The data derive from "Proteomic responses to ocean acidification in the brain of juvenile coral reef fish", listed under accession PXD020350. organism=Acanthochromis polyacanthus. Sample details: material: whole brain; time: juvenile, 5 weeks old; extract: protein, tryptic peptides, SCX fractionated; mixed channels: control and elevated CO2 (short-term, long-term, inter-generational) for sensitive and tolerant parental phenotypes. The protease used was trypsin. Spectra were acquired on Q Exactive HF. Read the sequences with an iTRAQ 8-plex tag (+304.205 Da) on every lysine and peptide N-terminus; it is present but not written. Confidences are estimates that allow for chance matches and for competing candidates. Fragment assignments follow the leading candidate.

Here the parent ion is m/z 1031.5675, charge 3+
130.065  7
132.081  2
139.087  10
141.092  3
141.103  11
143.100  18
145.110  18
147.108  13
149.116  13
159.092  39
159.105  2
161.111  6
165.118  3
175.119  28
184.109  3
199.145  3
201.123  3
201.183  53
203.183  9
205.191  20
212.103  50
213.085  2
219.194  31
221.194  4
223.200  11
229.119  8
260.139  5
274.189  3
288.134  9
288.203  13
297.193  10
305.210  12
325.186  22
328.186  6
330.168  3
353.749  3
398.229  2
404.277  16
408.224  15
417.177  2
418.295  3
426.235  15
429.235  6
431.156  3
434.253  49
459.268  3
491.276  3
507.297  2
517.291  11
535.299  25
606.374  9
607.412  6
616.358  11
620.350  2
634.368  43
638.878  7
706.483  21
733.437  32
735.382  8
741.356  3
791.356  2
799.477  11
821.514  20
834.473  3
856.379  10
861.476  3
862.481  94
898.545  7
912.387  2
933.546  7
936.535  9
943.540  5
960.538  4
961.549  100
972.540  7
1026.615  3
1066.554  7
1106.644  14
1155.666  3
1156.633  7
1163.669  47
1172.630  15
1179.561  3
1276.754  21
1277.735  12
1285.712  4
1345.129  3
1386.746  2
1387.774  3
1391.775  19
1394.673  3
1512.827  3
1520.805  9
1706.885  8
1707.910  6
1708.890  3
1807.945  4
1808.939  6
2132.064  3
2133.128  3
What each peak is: 175.119 -> y1; 607.412 -> y2; 706.483 -> y3; 353.749 -> y3²⁺; 821.514 -> y4; 936.535 -> y5; 1106.644 -> y7; 1163.669 -> y8; 1276.754 -> y9; 638.878 -> y9²⁺; 1391.775 -> y10; 1520.805 -> y11; 1706.885 -> y12; 1807.945 -> y13; 1066.554 -> y16²⁺; 434.253 -> b1; 535.299 -> b2; 634.368 -> b3; 733.437 -> b4; 862.481 -> b5; 961.549 -> b6; 1172.630 -> b8; 1285.712 -> b9; 517.291 -> b2-H2O; 616.358 -> b3-H2O; 943.540 -> b6-H2O; 606.374 -> a3; 933.546 -> a6; 184.109 -> int(PN-CO); 199.145 -> int(VV); 201.123 -> int(TV); 212.103 -> int(PN); 229.119 -> int(VE); 260.139 -> int(TW-CO); 288.134 -> int(TW); 325.186 -> int(PNI); 328.186 -> int(VVE); 417.177 -> int(TWE); 426.235 -> int(PNIT); 429.235 -> int(TVVE); 431.156 -> int(WED); 741.356 -> int(PNITWE); 159.092 -> immonium W; 305.210 -> whole tag; 1808.939 -> y13 13C
Peptide: ETVVEVPNITWEDIGGLDDVKR
P(correct): 0.90
Other contenders: none found
Elemental formula: C123[13C]14H222N34[15N]2O44 | Theoretical neutral mass: 3091.6651 Da | Precursor mass error: +5.0 ppm | Matched intensity: 66% | Protein match: Transitional endoplasmic reticulum ATPase (A0A3Q1EVW8) | Species: Acanthochromis polyacanthus | Precursor neutral mass: 3091.681 Da | Order not fixed by the main ion series: P7-N8, G16-L17
Probable second peptide in the scan: VTDDARENEMDENLEQVGGIIGNLR [z=3] - 288.203 -> y2; 459.268 -> y4; 620.350 -> b3; 735.382 -> b4; 799.477 -> y8; 898.545 -> y9